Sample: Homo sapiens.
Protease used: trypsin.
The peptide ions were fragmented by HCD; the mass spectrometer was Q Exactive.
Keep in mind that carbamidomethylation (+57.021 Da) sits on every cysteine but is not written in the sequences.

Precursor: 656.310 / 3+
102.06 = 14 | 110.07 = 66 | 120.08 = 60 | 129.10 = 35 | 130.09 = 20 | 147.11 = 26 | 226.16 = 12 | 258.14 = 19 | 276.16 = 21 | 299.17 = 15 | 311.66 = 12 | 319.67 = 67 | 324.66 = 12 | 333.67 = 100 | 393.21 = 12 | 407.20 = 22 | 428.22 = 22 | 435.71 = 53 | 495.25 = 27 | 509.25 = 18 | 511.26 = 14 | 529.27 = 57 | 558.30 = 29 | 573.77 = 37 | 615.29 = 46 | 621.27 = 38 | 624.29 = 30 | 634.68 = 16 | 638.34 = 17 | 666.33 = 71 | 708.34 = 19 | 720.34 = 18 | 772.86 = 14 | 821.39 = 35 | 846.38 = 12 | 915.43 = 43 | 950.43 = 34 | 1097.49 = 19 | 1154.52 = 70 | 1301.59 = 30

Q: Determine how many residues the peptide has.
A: Peptide length = 17 residues.

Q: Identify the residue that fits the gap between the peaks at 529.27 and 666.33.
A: Peak-to-peak difference 137.06; matches histidine (H), residue mass 137.06.

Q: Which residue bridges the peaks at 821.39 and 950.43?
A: The match is glutamate (E): gap 129.04, residue mass 129.04.

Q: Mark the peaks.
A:
102.06,Imm-E
110.07,Imm-H
120.08,Imm-F
129.10,y1-18
130.09,y1-17
147.11,y1
258.14,y2-18
276.16,y2
324.66,b6-18(2+)
333.67,b6(2+)
407.20,b7(2+)
428.22,b4
435.71,b8(2+)
509.25,b9(2+)
511.26,b5-18
529.27,b5
573.77,b10(2+)
615.29,b11-18(2+)
621.27,y5
624.29,b11(2+)
638.34,a6
666.33,b6
708.34,b13-18(2+)
720.34,y6
772.86,b14-18(2+)
821.39,y7
846.38,b15(2+)
950.43,y8
1097.49,y9
1154.52,y10
1301.59,y11

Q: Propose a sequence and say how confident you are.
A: RAAETHFGFETVSEEEK 99%

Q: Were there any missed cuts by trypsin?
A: The peptide has 1, after R1.